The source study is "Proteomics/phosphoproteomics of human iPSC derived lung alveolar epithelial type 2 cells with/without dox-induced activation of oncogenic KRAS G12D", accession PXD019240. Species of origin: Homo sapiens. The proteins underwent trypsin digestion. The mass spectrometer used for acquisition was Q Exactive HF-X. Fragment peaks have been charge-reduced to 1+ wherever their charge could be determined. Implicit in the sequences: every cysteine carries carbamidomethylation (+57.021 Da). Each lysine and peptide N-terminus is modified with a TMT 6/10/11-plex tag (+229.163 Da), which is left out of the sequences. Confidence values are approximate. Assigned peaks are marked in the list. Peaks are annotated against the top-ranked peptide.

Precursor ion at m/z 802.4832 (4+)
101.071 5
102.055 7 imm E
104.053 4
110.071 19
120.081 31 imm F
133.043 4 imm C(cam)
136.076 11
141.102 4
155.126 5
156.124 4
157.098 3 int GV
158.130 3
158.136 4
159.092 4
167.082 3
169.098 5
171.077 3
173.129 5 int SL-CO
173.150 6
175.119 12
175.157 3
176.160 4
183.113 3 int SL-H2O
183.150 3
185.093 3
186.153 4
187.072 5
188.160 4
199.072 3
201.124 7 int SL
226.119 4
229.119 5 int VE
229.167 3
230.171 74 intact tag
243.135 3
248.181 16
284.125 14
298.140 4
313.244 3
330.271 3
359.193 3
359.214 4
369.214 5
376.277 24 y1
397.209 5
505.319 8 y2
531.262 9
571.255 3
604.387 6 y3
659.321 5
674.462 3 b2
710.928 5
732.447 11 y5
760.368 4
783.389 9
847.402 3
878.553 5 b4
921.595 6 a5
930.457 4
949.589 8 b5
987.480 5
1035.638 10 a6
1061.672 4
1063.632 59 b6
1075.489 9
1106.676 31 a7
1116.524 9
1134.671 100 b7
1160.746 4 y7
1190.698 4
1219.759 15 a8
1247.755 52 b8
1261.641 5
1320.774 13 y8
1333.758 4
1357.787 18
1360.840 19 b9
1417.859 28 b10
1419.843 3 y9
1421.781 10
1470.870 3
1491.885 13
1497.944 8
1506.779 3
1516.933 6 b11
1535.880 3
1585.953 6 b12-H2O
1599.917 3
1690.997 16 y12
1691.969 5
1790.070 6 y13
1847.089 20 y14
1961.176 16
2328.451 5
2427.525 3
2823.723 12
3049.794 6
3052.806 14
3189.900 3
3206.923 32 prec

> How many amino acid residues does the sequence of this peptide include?
23 residues in total.

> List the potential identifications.
SKFGANAILGVSLAVCKAGAVEK
Certainty: almost certain

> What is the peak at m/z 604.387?
The peak at m/z 604.387 belongs to y3, i.e. the last 3 residues (VEK), charge 1+.

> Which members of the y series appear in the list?
y1, y2, y3, y5, y7, y8, y9, y12, y13 and y14.